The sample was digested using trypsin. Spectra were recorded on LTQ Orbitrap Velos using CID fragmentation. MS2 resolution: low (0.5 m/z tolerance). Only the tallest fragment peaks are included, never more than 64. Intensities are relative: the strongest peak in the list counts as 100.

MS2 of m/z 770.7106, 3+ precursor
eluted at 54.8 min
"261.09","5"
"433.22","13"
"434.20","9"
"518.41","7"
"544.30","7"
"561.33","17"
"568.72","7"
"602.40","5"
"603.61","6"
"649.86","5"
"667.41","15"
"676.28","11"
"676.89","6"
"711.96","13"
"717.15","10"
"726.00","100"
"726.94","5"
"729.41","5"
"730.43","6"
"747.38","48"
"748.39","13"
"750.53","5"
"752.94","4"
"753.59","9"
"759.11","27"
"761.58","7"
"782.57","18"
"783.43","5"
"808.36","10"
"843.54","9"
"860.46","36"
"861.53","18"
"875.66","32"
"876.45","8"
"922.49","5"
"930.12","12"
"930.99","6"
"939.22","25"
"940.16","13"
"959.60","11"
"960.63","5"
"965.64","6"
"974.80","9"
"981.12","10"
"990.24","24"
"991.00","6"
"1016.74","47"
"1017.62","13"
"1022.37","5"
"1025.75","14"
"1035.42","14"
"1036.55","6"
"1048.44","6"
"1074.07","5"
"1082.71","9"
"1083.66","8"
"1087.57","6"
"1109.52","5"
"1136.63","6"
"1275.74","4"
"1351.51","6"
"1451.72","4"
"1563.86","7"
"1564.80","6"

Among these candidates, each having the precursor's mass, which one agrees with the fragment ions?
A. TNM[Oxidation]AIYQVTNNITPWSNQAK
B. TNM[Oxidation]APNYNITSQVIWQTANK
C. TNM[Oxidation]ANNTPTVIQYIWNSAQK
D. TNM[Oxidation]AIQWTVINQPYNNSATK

Candidate B: TNM[Oxidation]APNYNITSQVIWQTANK.

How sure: confident
Annotated peaks: y2 (261.09), y4 (433.22), y5 (561.33), y6 (747.38), y7 (860.46), y8 (959.60), y9 (1087.57), y11 (1275.74), y16++ (939.22), y17++ (974.80), b7 (808.36), b8 (922.49), b9 (1035.42), b10 (1136.63), b10++ (568.72), b12 (1351.51), b12++ (676.28), b13++ (726.00), b14 (1563.86), b14++ (782.57), b15++ (875.66), b17++ (990.24), b18++ (1025.75), b19++ (1082.71), y6-H2O (729.41), y6-NH3 (730.43), y16-H2O++ (930.12), y17-H2O++ (965.64), b12-H2O++ (667.41), b17-H2O++ (981.12), b18-H2O++ (1016.74), y6 13C (748.39), y7 13C (861.53), y8 13C (960.63), b9 13C (1036.55), b14 13C (1564.80)